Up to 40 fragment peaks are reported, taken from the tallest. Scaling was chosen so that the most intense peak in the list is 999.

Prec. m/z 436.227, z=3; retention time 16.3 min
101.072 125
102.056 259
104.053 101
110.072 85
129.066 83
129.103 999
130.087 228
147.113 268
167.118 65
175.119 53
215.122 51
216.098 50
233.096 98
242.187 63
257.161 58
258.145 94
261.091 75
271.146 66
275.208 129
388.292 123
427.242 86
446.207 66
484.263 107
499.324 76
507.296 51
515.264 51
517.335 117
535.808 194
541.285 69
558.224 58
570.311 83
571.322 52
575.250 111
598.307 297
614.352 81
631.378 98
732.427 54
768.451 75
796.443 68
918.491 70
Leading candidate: KMEGETNELKK (99%)
PTMs: none
Chemical formula: C54H95N15O20S
Matched intensity: 59%
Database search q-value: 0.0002
Observed mass: 1305.659 Da
Order not fixed by the main ion series: K1-E3
Annotation:
y1-18	129.103
y1	147.113
E immonium	102.056
y1-17	130.087
y2	275.208
y3	388.292
y4	517.335
b5	575.250
M immonium	104.053
y5	631.378
y5-17	614.352
y4-18	499.324
y8	918.491
b4	446.207
b5-17	558.224
y6	732.427
y9-18^2+	515.264

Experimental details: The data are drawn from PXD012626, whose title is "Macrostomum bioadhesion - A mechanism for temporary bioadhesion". Organism: Macrostomum lignano. Sample details: strain: DV1; material: tail tissue; extract: deglycosylated. Digested with trypsin. Instrument: Q Exactive; fragmentation: HCD.